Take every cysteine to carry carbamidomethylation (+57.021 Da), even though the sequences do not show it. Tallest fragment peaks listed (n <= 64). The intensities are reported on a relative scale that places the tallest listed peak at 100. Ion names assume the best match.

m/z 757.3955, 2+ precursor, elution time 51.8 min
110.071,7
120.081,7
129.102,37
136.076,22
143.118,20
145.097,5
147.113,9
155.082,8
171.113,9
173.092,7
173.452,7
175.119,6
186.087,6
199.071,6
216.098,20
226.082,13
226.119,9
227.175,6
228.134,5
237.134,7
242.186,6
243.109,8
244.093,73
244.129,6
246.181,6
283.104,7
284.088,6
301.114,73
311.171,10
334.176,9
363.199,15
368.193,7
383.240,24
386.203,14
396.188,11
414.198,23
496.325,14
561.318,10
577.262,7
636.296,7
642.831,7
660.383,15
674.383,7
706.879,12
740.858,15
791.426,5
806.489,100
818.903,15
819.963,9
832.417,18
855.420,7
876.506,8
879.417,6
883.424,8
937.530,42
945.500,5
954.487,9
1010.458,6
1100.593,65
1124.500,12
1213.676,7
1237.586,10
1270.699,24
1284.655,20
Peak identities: y1 +K at 147.113; y2 +V at 246.181; y3 +H at 383.240; y4 +L at 496.325; y7 +PNV at 806.489; y8 +M at 937.530; y9 +Y at 1100.593; y10 +L at 1213.676; y11 +G at 1270.699; b2 +NE at 244.093; b3 +G at 301.114; b4 +L at 414.198; b5 +Y at 577.262; y1-18 at 129.102; b2-18 at 226.082; b3-18 at 283.104; b3-17 at 284.088; b4-18 at 396.188; a2 at 216.098; a4 at 386.203; int(GL-28) at 143.118; int(GL) at 171.113; int(HV) at 237.134; int(PNV) at 311.171; int(GLY) at 334.176; int(PNVLH) at 561.318; int(PNVLHV) at 660.383; imm(H) at 110.071; imm(Y) at 136.076
Match: NEGLYMPNVLHVK
Certainty: 99%
Next best: none in contention
Mods: none
Elemental formula: C68H108N18O19S
Monoisotopic mass: 1512.7759 Da
Precursor mass error: +0.4 ppm
Matched intensity: 69%
Cleavages seen: 9 of 12
Protein match: Invasion antigen CiaB (SMUL_2578, A0AA86AP38)
Species: Sulfurospirillum multivorans
Residues the ladder does not order: N1-E2, P7-V9

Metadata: Species in the dataset: Sulfurospirillum multivorans and Sulfurospirillum cavolei NBRC 109482. Conditions of this sample: material: cells; extract: crude extract, short SDS gel cleanup. Proteolytic enzyme: trypsin. These are HCD spectra acquired on Orbitrap Fusion.